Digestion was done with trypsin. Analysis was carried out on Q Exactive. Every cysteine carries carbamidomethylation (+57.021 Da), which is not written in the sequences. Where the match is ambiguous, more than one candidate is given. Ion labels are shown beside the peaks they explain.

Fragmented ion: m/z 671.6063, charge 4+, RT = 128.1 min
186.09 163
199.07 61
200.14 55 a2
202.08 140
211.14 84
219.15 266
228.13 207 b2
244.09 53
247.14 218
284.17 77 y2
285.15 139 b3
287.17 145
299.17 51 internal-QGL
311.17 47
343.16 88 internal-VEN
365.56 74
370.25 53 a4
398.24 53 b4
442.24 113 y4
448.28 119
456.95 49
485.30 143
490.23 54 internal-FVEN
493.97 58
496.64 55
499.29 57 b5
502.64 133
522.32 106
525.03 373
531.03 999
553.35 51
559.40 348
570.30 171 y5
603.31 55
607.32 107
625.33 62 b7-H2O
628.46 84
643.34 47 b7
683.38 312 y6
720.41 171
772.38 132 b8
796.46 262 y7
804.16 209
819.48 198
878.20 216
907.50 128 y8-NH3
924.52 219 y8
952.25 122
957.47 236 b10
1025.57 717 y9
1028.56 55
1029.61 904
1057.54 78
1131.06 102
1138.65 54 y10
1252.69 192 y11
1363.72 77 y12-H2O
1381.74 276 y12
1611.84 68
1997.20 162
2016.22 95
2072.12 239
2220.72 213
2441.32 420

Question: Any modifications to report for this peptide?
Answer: No, none.

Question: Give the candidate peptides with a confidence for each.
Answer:
1. VQGLTGSEGQVFVENITQLLQSAHK [99%]
Probable co-eluting peptide: SGGLPLVLSMLTR, 2+, precursor 672.39. Ions: b3 202.08, y5 607.32, y6 720.41, y9 1029.61